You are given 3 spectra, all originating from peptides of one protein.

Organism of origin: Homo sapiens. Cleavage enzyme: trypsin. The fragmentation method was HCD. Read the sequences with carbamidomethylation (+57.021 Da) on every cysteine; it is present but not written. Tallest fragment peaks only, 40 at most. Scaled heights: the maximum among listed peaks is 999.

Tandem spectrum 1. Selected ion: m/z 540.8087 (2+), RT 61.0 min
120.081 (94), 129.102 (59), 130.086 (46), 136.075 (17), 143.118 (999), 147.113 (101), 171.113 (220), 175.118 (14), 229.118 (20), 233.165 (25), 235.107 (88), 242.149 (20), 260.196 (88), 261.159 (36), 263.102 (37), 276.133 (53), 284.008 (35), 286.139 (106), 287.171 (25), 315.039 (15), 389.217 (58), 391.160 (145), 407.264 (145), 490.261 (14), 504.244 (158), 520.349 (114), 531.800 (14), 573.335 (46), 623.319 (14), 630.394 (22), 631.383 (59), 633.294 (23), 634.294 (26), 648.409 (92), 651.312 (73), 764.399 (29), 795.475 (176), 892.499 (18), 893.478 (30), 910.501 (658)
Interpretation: GIDFQLFLK - confident
Ions assigned: 120.081 = imm. F, 129.102 = y1-H2O, 130.086 = y1-NH3, 143.118 = a2, 147.113 = y1, 171.113 = b2, 229.118 = ID internal, 233.165 = LF-CO internal, 235.107 = DF-CO internal, 242.149 = QL internal, 260.196 = y2, 261.159 = LF internal, 263.102 = DF internal, 276.133 = FQ internal, 286.139 = b3, 389.217 = FQL internal, 391.160 = DFQ internal, 407.264 = y3, 504.244 = IDFQ internal, 520.349 = y4, 531.800 = prec-H2O++, 631.383 = y5-NH3, 648.409 = y5, 795.475 = y6, 892.499 = y7-H2O, 893.478 = y7-NH3, 910.501 = y7

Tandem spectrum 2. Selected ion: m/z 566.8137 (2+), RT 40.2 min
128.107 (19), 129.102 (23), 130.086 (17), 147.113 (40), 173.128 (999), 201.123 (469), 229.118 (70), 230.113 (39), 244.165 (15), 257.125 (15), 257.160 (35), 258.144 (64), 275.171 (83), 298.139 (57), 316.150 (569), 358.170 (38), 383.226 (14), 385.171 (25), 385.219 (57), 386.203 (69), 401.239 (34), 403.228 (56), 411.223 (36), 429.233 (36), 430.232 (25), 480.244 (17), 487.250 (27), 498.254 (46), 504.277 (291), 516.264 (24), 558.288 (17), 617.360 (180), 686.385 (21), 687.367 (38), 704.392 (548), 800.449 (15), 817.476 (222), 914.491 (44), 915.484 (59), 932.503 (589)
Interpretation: SLDLSITQQK - confident
Ions assigned: 129.102 = y1-H2O, 130.086 = y1-NH3, 147.113 = y1, 173.128 = a2, 201.123 = b2, 229.118 = LD internal, 230.113 = TQ internal, 257.125 = QQ internal, 257.160 = y2-H2O, 258.144 = y2-NH3, 275.171 = y2, 298.139 = b3-H2O, 316.150 = b3, 358.170 = TQQ internal, 385.219 = y3-H2O, 386.203 = y3-NH3, 401.239 = a4, 403.228 = y3, 411.223 = b4-H2O, 429.233 = b4, 430.232 = SITQ internal, 487.250 = y4-NH3, 498.254 = b5-H2O, 504.277 = y4, 516.264 = b5, 617.360 = y5, 686.385 = y6-H2O, 687.367 = y6-NH3, 704.392 = y6, 800.449 = y7-NH3, 817.476 = y7, 914.491 = y8-H2O, 915.484 = y8-NH3, 932.503 = y8

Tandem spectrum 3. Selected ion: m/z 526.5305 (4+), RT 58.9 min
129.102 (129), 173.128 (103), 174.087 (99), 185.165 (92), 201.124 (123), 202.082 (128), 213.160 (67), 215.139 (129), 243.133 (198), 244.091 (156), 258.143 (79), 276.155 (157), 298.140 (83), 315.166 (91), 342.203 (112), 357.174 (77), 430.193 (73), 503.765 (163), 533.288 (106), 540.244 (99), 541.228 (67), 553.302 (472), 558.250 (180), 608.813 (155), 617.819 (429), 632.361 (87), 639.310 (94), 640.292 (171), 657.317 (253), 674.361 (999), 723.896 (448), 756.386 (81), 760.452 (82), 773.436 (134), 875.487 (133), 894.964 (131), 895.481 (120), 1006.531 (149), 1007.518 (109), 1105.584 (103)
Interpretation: NSLDQVVLEVMDKVKEEK - confident
Ions assigned: 129.102 = y1-H2O, 173.128 = SL-CO internal, 174.087 = a2, 185.165 = VL-CO internal, 201.124 = SL internal, 202.082 = b2, 213.160 = VL internal, 215.139 = LE-CO internal, 243.133 = LE internal, 244.091 = DQ internal, 258.143 = y2-H2O, 276.155 = y2, 298.140 = b3-NH3, 315.166 = b3, 342.203 = VLE internal, 357.174 = LDQ internal, 430.193 = b4, 503.765 = y8++, 533.288 = y4, 540.244 = b5-H2O, 541.228 = b5-NH3, 553.302 = y9++, 558.250 = b5, 608.813 = y10-H2O++, 617.819 = y10++, 632.361 = y5, 639.310 = b6-H2O, 640.292 = b6-NH3, 657.317 = b6, 674.361 = y11++, 723.896 = y12++, 756.386 = b7, 760.452 = y6, 773.436 = y13++, 875.487 = y7, 894.964 = y15++, 1006.531 = y8, 1105.584 = y9

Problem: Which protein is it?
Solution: Protein TESPA1 (TESPA1, A2RU30).

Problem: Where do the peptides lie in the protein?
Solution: GIDFQLFLK (194-202), NSLDQVVLEVMDKVKEEK (310-327), SLDLSITQQK (454-463).

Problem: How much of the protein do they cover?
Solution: 37 of 521 residues, which is 7%.